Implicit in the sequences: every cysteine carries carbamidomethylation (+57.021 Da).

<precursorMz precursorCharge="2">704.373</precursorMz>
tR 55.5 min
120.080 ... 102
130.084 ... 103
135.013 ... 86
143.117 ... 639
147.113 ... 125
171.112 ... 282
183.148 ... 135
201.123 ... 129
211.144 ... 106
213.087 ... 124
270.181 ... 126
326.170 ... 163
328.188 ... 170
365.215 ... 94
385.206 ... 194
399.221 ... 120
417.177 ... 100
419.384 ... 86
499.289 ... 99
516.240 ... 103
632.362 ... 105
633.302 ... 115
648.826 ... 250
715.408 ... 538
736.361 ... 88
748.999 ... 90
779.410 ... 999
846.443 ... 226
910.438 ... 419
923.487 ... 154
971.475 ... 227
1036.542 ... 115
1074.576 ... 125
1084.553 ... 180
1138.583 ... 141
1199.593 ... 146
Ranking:
1. GIVDLMPAM(ox)VAFK 0.99
Modified residues: oxidation on M9; Chemical formula: C64H106N14O17S2; Calculated mass: 1406.7302 Da; Share of listed intensity explained: 50%; Bond coverage: 6 of 12; Protein: Helicase ATP-binding domain-containing protein (drh-3, Q93413); Location: 691-703; Taxon: Caenorhabditis elegans; Order not shown by the fragments: G1-I2, L5-M6, P7-V10, A11-F12
Interpreted peaks: 120.080 -> immonium F | 130.084 -> y1-NH3 | 143.117 -> a2 | 147.113 -> y1 | 171.112 -> b2 | 270.181 -> b3 | 328.188 -> int(IVD) | 365.215 -> y3 | 385.206 -> b4 | 633.302 -> int(PAM(ox)VAF) | 715.408 -> y7-CH4SO | 779.410 -> y7

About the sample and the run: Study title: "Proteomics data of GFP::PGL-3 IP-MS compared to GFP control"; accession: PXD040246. The sample under study is from Caenorhabditis elegans. Sample details: material: embryos; treatment: heat stress (26 °C); extract: GFP-Trap immunoprecipitation. For digestion, trypsin was used. Spectra from Orbitrap Exploris 480, fragmentation method HCD.